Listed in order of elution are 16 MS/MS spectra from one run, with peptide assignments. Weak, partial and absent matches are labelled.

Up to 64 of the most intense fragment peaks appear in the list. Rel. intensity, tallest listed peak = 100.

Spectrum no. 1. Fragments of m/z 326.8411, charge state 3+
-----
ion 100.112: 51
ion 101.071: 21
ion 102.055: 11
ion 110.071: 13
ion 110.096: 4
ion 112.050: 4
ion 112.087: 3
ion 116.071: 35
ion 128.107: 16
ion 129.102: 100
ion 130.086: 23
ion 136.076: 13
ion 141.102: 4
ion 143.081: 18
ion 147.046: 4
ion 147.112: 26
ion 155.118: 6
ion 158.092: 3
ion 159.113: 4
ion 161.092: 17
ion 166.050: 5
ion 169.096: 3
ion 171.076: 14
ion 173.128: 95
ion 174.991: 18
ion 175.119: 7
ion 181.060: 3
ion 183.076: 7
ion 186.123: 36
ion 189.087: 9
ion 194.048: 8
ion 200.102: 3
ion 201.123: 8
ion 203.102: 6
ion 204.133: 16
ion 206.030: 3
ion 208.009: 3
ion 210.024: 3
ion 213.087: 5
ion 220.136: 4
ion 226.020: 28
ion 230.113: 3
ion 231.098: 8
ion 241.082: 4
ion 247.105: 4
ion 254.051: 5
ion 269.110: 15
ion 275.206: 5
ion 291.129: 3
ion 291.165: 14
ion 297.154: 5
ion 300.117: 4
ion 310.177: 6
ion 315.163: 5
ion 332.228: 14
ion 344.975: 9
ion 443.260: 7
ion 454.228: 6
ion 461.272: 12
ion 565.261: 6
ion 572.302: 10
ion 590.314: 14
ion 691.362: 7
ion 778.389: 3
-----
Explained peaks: 147.11 (y1 +K) | 275.21 (y2 +K) | 332.23 (y3 +G) | 461.27 (y4 +E) | 590.31 (y5 +E) | 691.36 (y6 +T) | 778.39 (y7 +S) | 201.12 (b2 +TV) | 129.10 (y1-H2O) | 130.09 (y1-NH3) | 443.26 (y4-H2O) | 572.30 (y5-H2O) | 173.13 (a2) | 297.15 (internal EGK-H2O) | 315.16 (internal EGK) | 102.06 (E immonium)
Candidates, best first:
* TVSTEEGKK [99%]
Error: -1.5 ppm

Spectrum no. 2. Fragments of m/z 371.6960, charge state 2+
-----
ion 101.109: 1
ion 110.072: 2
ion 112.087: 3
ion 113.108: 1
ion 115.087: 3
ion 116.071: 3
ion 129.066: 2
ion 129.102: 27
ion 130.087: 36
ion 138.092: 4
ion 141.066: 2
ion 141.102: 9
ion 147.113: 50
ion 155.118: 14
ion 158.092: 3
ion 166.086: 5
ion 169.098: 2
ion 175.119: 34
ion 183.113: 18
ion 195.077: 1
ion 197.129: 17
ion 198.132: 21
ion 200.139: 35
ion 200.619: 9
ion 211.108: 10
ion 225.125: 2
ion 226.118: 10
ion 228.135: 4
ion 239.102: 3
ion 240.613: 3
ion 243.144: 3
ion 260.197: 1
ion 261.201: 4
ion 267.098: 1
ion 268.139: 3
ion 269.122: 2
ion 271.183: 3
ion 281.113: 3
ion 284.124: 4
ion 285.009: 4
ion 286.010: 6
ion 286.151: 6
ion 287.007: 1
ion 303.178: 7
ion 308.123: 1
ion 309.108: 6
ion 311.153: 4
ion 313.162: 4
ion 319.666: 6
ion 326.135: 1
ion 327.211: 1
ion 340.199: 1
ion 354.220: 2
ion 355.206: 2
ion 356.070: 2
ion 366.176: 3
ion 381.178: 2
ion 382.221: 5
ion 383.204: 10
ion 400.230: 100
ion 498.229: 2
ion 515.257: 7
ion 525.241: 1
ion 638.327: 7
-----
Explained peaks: 175.12 (y1 +R) | 303.18 (y2 +Q) | 400.23 (y3 +P) | 158.09 (y1-NH3) | 286.15 (y2-NH3) | 382.22 (y3-H2O) | 383.20 (y3-NH3) | 638.33 (y6-NH3) | 319.67 (y6-NH3++) | 228.14 (a3) | 112.09 (R-NH3 immonium)
Candidates, best first:
* SPASPQR [80%]

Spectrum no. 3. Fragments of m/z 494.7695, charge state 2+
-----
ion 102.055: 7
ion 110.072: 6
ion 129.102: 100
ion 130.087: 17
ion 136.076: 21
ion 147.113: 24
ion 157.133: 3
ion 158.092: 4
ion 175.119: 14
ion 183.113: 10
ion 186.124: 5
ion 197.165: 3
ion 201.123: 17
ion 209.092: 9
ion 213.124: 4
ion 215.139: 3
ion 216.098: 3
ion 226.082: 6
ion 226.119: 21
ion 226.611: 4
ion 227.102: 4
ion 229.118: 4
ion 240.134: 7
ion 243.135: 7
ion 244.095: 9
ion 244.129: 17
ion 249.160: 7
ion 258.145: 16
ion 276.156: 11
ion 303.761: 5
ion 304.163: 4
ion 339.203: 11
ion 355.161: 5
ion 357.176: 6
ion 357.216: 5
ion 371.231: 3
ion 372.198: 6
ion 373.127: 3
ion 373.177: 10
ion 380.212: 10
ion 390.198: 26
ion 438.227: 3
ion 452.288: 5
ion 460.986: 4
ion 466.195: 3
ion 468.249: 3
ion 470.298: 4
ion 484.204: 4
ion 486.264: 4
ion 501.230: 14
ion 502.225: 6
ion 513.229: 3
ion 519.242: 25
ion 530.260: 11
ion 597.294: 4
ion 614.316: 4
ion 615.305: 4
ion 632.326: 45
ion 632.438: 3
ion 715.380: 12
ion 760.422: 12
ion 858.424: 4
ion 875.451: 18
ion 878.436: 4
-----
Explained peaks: 147.11 (y1 +K) | 276.16 (y2 +E) | 390.20 (y3 +N) | 519.24 (y4 +E) | 632.33 (y5 +L) | 760.42 (y6 +K) | 875.45 (y7 +D) | 438.23 (y7++) | 229.12 (b2 +ID) | 357.22 (b3 +K) | 470.30 (b4 +L) | 129.10 (y1-H2O) | 130.09 (y1-NH3) | 258.15 (y2-H2O) | 373.18 (y3-NH3) | 501.23 (y4-H2O) | 614.32 (y5-H2O) | 615.31 (y5-NH3) | 372.20 (y6-NH3++) | 858.42 (y7-NH3) | 339.20 (b3-H2O) | 452.29 (b4-H2O) | 201.12 (a2) | 215.14 (internal LE-CO) | 216.10 (internal EN-CO) | 226.08 (internal EN-H2O) | 243.14 (internal LE) | 244.10 (internal EN) | 244.13 (internal DK) | 357.18 (internal LEN) | 371.23 (internal KLE) | 102.06 (E immonium)
Candidates, best first:
* IDKLENEK [99%]
Error: +0.8 ppm

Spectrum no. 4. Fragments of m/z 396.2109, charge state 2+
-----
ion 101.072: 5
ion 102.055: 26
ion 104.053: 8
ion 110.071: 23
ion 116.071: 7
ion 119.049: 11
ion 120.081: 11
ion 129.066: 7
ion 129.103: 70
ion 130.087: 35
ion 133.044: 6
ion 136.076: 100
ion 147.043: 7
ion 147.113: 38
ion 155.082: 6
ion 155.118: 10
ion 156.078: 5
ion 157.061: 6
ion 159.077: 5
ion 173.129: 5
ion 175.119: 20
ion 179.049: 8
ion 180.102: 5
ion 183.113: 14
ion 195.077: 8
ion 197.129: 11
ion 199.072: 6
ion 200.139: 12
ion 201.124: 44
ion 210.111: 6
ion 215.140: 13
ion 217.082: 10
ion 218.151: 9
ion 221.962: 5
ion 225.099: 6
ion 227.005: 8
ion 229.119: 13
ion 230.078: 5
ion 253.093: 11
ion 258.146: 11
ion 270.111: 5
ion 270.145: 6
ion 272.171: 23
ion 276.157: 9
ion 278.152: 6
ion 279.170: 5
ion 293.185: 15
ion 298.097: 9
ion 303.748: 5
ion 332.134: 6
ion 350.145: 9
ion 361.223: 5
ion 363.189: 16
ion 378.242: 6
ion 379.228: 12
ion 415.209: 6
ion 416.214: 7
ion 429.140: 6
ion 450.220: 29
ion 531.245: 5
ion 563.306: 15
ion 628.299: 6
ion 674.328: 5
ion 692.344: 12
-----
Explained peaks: 147.11 (y1 +K) | 276.16 (y2 +E) | 363.19 (y3 +S) | 450.22 (y4 +S) | 563.31 (y5 +I) | 692.34 (y6 +E) | 229.12 (b2 +VE) | 129.10 (y1-H2O) | 130.09 (y1-NH3) | 258.15 (y2-H2O) | 201.12 (a2) | 102.06 (E immonium)
Candidates, best first:
* VEISSEK [99%]
Error: -0.0 ppm

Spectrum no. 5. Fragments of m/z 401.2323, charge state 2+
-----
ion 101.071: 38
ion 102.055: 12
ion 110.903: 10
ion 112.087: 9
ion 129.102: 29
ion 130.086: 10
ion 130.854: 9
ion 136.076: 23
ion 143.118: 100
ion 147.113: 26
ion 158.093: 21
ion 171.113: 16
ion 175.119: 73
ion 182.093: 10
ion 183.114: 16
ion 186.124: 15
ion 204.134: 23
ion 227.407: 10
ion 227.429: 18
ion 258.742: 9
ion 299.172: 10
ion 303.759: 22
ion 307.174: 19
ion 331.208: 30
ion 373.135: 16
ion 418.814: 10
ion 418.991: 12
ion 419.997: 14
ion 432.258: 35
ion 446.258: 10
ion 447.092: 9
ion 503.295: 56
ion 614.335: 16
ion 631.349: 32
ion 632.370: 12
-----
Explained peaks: 175.12 (y1 +R) | 331.21 (y3 +GV) | 432.26 (y4 +T) | 503.30 (y5 +A) | 631.35 (y6 +Q) | 171.11 (b2 +GL) | 299.17 (b3 +Q) | 158.09 (y1-NH3) | 307.17 (y6-H2O++) | 143.12 (a2) | 101.07 (Q immonium) | 112.09 (R-NH3 immonium)
Candidates, best first:
* GLQATGVR [99%]
Error: -0.5 ppm

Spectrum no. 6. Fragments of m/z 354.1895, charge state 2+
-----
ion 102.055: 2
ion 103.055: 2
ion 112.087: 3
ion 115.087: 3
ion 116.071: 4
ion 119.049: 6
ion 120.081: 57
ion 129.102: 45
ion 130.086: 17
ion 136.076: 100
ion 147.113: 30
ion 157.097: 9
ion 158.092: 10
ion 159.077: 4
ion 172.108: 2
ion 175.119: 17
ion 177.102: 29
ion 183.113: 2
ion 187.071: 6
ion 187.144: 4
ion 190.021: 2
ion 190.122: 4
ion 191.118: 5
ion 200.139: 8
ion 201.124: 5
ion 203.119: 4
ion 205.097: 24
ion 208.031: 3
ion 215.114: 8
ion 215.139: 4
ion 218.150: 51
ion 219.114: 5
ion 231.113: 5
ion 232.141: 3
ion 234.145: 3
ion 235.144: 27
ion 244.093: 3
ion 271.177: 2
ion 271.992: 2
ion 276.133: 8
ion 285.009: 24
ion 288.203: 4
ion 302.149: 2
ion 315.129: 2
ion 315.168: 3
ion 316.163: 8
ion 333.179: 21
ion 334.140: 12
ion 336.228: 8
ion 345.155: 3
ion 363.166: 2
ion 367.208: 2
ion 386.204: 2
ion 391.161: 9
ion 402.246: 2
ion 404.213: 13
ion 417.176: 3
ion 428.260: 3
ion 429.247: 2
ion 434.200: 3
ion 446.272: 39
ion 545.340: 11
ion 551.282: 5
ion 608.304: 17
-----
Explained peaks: 147.11 (y1 +K) | 218.15 (y2 +A) | 333.18 (y3 +D) | 404.21 (y4 +A) | 551.28 (y5 +F) | 608.30 (y6 +G) | 157.10 (b2 +VG) | 130.09 (y1-NH3) | 200.14 (y2-H2O) | 201.12 (y2-NH3) | 315.17 (y3-H2O) | 386.20 (y4-H2O) | 129.10 (a2) | 276.13 (internal GFA) | 334.14 (internal FAD) | 391.16 (internal GFAD) | 120.08 (F immonium)
Candidates, best first:
* VGFADAK [99%]
Error: -0.8 ppm

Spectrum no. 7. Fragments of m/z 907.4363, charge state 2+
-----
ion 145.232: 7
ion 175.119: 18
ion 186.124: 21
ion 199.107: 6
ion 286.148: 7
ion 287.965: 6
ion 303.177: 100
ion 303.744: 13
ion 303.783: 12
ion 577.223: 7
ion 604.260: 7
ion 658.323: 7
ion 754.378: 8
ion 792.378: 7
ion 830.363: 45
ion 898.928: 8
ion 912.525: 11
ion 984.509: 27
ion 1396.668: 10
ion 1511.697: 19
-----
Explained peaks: 175.12 (y1 +R) | 303.18 (y2 +Q) | 830.36 (y7) | 984.51 (b9) | 1396.67 (b13) | 1511.70 (b14 +D) | 286.15 (y2-NH3) | 186.12 (a2) | 898.93 (p-NH3++) | 199.11 (internal PT)
Candidates, best first:
* NVPTSTLRDPEADDQR [90%]
Error: -1.2 ppm

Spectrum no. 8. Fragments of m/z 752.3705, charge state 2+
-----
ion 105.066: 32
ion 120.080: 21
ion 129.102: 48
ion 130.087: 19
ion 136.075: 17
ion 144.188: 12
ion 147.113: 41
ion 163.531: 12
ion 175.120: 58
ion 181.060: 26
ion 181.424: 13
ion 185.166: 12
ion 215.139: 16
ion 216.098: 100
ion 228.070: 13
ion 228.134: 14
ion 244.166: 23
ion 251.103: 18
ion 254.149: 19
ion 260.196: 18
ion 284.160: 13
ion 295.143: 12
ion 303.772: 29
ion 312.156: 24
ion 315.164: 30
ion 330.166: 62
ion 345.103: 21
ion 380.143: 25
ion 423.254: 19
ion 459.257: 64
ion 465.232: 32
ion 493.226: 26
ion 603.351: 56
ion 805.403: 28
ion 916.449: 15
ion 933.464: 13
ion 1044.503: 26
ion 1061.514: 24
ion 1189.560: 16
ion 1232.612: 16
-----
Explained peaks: 175.12 (y1 +R) | 603.35 (y5) | 805.40 (y7 +SD) | 933.46 (y8 +Q) | 1061.51 (y9 +Q) | 1189.56 (y10 +Q) | 216.10 (b2 +SQ) | 315.16 (b3 +V) | 916.45 (y8-NH3) | 1044.50 (y9-NH3)
Candidates, best first:
* SQVQQQSDSLIDR [99%]
Error: -4.0 ppm

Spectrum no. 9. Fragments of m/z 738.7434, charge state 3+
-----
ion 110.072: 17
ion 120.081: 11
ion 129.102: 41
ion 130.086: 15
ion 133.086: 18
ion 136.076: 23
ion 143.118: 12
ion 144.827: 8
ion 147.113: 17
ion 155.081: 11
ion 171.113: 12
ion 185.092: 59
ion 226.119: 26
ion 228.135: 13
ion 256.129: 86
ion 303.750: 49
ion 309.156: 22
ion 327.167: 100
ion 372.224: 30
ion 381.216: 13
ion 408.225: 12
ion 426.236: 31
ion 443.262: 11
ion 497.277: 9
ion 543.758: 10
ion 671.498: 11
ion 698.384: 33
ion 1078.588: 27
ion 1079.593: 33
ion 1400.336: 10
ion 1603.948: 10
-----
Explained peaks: 147.11 (y1 +K) | 372.22 (y4 +PGA) | 443.26 (y5 +A) | 698.38 (y8 +PSA) | 1078.59 (y12) | 185.09 (b2 +[+42.0106]-AA) | 256.13 (b3 +A) | 327.17 (b4 +A) | 426.24 (b5 +V) | 497.28 (b6 +A) | 129.10 (y1-H2O) | 130.09 (y1-NH3) | 309.16 (b4-H2O) | 408.23 (b5-H2O) | 228.14 (a3) | 143.12 (internal AV-CO) | 155.08 (internal PG) | 171.11 (internal AV) | 226.12 (internal PGA) | 381.22 (internal PPSV) | 1079.59 (y12 M+1)
Candidates, best first:
* [+42.0106]-AAAAVATPGATVLPPSVPSAAPGAK [90%]
Error: +1.3 ppm

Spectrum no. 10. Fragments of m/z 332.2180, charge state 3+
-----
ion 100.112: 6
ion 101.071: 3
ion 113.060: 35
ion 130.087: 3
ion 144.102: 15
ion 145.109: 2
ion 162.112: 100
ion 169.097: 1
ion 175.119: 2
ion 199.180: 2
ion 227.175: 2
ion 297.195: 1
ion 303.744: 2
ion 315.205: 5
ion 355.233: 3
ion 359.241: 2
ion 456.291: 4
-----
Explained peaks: 175.12 (y1 +R) | 359.24 (y3 +AL) | 456.29 (y4 +P) | 227.18 (b2 +LI) | 355.23 (b3 +Q) | 199.18 (a2) | 101.07 (Q immonium)
Candidates, best first:
* LIQLAPALR [90%]
Error: -1.3 ppm

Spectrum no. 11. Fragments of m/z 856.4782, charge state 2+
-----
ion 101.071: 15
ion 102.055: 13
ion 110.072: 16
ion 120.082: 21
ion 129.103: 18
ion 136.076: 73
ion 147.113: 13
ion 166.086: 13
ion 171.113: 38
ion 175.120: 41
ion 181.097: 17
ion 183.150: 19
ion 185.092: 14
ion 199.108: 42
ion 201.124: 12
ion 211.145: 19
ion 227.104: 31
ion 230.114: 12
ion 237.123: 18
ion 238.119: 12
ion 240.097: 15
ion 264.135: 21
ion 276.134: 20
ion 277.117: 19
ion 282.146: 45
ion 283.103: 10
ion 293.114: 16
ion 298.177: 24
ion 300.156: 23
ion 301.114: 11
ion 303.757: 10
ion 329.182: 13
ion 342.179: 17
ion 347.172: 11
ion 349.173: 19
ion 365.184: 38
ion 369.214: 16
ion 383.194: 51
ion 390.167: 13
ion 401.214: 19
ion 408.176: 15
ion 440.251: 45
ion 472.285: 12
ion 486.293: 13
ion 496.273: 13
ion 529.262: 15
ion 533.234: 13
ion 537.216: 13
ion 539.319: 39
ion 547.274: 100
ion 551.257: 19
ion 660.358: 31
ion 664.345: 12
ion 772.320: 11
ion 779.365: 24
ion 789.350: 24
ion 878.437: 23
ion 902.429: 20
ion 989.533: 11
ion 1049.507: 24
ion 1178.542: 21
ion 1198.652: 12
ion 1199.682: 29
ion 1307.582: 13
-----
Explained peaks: 147.11 (y1 +K) | 349.17 (y3 +SD) | 547.27 (y5 +PT) | 660.36 (y6 +L) | 199.11 (b2 +TP) | 300.16 (b3 +T) | 129.10 (y1-H2O) | 529.26 (y5-H2O) | 181.10 (b2-H2O) | 282.15 (b3-H2O) | 383.19 (b4-H2O) | 496.27 (b5-H2O) | 171.11 (a2) | 230.11 (internal SAA) | 298.18 (internal PLS) | 329.18 (internal SAAV) | 369.21 (internal PLSA) | 440.25 (internal PLSAA) | 539.32 (internal PLSAAV)
Candidates, best first:
* TPTTLPLSAAVLPTSDK [90%]
Error: +0.9 ppm

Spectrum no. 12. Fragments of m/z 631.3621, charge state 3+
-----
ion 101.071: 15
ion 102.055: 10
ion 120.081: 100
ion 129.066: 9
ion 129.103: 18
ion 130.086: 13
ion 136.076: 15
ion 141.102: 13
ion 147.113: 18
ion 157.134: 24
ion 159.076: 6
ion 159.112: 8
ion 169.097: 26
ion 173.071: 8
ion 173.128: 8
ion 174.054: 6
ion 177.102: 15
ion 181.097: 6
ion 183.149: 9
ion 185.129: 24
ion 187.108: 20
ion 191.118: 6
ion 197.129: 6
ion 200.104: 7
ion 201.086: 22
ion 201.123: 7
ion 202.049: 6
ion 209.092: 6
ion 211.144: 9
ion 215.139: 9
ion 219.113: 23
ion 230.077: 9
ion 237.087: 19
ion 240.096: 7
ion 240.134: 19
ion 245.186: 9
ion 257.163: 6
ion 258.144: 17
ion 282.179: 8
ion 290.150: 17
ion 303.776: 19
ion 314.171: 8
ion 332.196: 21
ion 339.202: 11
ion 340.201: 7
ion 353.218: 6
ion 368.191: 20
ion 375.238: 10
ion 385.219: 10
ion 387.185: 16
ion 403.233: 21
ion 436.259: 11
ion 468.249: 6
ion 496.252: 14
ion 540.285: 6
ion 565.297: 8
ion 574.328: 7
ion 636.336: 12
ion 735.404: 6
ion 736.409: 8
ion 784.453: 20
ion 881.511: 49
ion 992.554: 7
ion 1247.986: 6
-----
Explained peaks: 147.11 (y1 +K) | 159.11 (y3++ +AV) | 784.45 (y7) | 881.51 (y8 +P) | 185.13 (b2 +IA) | 332.20 (b3 +F) | 403.23 (b4 +A) | 129.10 (y1-H2O) | 130.09 (y1-NH3) | 992.55 (y9-NH3) | 736.41 (y14-H2O++) | 385.22 (b4-H2O) | 157.13 (a2) | 375.24 (a4) | 240.13 (internal PAA) | 282.18 (internal AIP) | 290.15 (internal AFA) | 339.20 (internal PLQ) | 353.22 (internal AIPA) | 368.19 (internal PAAQ) | 468.25 (internal PLQE) | 496.25 (internal PAAQQ) | 565.30 (internal PPLQE) | 636.34 (internal PPLQEA) | 101.07 (Q immonium) | 102.06 (E immonium) | 120.08 (F immonium)
Candidates, best first:
* IAFAIPAAQQPPLQEAVK [90%]
Error: +4.1 ppm

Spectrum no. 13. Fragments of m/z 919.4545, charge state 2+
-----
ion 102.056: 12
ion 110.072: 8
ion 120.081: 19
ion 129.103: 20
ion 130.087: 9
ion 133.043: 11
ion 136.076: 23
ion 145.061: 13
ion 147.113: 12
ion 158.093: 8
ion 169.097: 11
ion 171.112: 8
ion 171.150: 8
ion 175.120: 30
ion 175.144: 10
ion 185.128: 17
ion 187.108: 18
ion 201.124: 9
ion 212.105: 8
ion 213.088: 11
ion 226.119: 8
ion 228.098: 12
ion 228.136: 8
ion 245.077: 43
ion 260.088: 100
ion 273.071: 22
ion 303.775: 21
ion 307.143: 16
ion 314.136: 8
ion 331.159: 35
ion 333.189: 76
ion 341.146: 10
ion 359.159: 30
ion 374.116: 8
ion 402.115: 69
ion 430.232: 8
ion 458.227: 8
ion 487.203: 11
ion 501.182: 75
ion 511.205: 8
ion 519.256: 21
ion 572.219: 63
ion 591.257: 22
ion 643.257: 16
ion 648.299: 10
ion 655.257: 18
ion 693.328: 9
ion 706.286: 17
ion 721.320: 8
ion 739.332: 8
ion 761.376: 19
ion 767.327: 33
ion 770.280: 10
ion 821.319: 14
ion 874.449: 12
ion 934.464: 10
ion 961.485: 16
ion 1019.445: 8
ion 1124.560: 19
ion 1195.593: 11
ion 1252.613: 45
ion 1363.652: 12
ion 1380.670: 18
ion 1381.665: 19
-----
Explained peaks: 175.12 (y1 +R) | 333.19 (y3 +GT) | 519.26 (y5 +AD) | 648.30 (y6 +E) | 761.38 (y7 +I) | 874.45 (y8 +L) | 961.49 (y9 +S) | 1124.56 (y10 +Y) | 1195.59 (y11 +A) | 1252.61 (y12 +G) | 1380.67 (y13 +Q) | 145.06 (b2 +SG) | 260.09 (b3 +D) | 359.16 (b4 +V) | 458.23 (b5 +V) | 158.09 (y1-NH3) | 1363.65 (y13-NH3) | 341.15 (b4-H2O) | 331.16 (a4) | 430.23 (a5) | 102.06 (E immonium) | 136.08 (Y immonium) | 1381.67 (y13 M+1)
Candidates, best first:
* SGDVVQGAYSLIEADGTR [99%]
Error: +4.9 ppm

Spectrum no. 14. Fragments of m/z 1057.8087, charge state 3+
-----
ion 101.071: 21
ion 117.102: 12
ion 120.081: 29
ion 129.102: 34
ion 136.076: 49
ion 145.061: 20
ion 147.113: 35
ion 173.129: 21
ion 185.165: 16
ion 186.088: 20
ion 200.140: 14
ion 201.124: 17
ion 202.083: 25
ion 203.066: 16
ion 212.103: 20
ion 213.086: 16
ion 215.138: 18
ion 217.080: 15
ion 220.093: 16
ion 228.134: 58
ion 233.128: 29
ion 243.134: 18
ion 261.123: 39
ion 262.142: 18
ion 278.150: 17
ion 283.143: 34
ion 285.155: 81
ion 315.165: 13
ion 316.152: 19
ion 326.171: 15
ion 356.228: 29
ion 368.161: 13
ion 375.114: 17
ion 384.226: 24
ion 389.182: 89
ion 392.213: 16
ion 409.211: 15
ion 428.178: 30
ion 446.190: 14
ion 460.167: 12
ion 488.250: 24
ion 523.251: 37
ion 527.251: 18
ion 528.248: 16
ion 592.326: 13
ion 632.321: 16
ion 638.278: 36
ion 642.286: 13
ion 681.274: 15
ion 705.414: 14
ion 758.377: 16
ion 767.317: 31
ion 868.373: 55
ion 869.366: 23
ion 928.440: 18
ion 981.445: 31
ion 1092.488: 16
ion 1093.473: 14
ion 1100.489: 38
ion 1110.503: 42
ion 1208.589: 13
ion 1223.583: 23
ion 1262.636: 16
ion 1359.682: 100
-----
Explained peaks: 147.11 (y1 +K) | 262.14 (y2 +D) | 409.21 (y3 +F) | 523.25 (y4 +N) | 638.28 (y5 +D) | 767.32 (y6 +E) | 868.37 (y7 +T) | 981.45 (y8 +L) | 1110.50 (y9 +E) | 1223.58 (y10 +I) | 228.13 (b2 +VQ) | 285.16 (b3 +G) | 384.23 (b4 +V) | 129.10 (y1-H2O) | 1092.49 (y9-H2O) | 1093.47 (y9-NH3) | 200.14 (a2) | 356.23 (a4) | 202.08 (internal GGS) | 375.11 (internal SGDD) | 460.17 (internal TEDN) | 101.07 (Q immonium) | 120.08 (F immonium)
Candidates, best first:
* VQGVLGGGGGSSSGGSGSSSGDDVIELTEDNFDK [90%]
Error: -2.5 ppm

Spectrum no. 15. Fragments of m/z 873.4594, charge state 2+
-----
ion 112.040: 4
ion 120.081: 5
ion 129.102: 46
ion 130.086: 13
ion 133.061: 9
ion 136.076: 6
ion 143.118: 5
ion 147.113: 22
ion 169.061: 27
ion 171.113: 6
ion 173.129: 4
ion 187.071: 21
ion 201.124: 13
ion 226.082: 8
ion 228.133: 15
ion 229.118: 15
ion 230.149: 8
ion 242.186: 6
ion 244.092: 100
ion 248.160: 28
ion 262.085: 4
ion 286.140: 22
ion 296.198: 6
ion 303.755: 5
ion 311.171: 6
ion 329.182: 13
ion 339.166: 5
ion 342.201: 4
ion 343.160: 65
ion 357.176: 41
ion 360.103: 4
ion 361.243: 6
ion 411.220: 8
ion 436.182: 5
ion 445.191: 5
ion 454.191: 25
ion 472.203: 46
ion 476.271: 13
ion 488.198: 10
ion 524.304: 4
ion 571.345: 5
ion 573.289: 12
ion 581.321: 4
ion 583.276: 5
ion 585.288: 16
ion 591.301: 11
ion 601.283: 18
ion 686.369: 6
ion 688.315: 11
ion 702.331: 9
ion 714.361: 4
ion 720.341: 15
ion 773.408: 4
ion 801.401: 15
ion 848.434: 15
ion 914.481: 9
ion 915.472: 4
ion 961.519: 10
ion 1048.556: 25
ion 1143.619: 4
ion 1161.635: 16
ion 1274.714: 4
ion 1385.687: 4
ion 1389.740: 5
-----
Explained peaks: 147.11 (y1 +K) | 248.16 (y2 +T) | 361.24 (y3 +I) | 476.27 (y4 +D) | 591.30 (y5 +D) | 720.34 (y6 +E) | 848.43 (y7 +K) | 961.52 (y8 +L) | 1048.56 (y9 +S) | 1161.64 (y10 +L) | 581.32 (y10++) | 1274.71 (y11 +I) | 1389.74 (y12 +D) | 187.07 (b2 +[+42.0106]-SG) | 244.09 (b3 +G) | 357.18 (b4 +L) | 472.20 (b5 +D) | 585.29 (b6 +I) | 1385.69 (b13) | 129.10 (y1-H2O) | 130.09 (y1-NH3) | 230.15 (y2-H2O) | 573.29 (y5-H2O) | 702.33 (y6-H2O) | 1143.62 (y10-H2O) | 686.37 (y12-H2O++) | 169.06 (b2-H2O) | 226.08 (b3-H2O) | 339.17 (b4-H2O) | 454.19 (b5-H2O) | 329.18 (a4) | 143.12 (internal GL-CO) | 171.11 (internal GL) | 173.13 (internal LS-CO) | 201.12 (internal LS) | 228.13 (internal GGL) | 229.12 (internal LD) | 242.19 (internal LK) | 286.14 (internal GLD) | 342.20 (internal LDI) | 343.16 (internal GGLD) | 360.10 (internal EDD) | 445.19 (internal DDIT) | 488.20 (internal KEDD)
Candidates, best first:
* [+42.0106]-SGGLDILSLKEDDITK [99%]
Error: -3.0 ppm

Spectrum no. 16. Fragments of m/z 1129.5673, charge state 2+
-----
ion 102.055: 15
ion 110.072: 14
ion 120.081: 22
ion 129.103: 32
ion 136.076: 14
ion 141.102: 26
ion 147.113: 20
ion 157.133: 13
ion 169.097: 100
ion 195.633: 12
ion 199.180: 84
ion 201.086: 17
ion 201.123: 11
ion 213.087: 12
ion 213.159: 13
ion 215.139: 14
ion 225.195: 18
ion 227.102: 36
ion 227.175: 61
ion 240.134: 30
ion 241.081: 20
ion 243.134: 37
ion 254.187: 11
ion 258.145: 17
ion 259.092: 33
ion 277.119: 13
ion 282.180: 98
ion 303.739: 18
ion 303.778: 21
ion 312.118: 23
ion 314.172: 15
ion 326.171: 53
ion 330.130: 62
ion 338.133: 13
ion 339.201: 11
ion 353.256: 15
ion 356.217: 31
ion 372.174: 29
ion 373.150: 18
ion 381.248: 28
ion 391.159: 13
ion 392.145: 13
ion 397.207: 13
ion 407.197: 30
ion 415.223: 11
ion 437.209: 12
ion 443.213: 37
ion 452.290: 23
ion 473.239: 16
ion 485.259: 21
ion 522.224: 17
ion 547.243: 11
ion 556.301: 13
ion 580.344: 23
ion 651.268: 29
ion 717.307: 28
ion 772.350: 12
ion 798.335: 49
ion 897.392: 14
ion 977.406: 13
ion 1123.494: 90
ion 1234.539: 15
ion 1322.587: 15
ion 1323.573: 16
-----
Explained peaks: 147.11 (y1 +K) | 407.20 (y3 +ME) | 522.22 (y4 +D) | 651.27 (y5 +E) | 798.34 (y6 +F) | 897.39 (y7 +V) | 1123.49 (y9 +PE) | 1322.59 (y11 +AQ) | 227.18 (b2 +II) | 356.22 (b3 +E) | 485.26 (b4 +E) | 556.30 (b5 +A) | 129.10 (y1-H2O) | 258.15 (y2-H2O) | 1234.54 (y10-NH3) | 199.18 (a2) | 240.13 (internal APA) | 282.18 (internal PAI) | 312.12 (internal EEA-H2O) | 326.17 (internal PEV) | 330.13 (internal EEA) | 372.17 (internal IEE) | 381.25 (internal PAIV) | 392.15 (internal FED) | 443.21 (internal IEEA) | 452.29 (internal PAIVA) | 473.24 (internal PEVF) | 580.34 (internal PAIVAQ) | 717.31 (internal PEVFED) | 102.06 (E immonium) | 120.08 (F immonium)
Candidates, best first:
* IIEEAPAIVAQPEVFEDMEK [99%]
Error: +0.6 ppm

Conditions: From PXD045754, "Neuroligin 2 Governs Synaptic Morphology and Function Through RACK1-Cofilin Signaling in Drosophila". The sample comes from Drosophila melanogaster. Experimental condition: extract: affinity pull-down. Digestion was done with trypsin. Mass spectrometer Q Exactive, fragmentation HCD.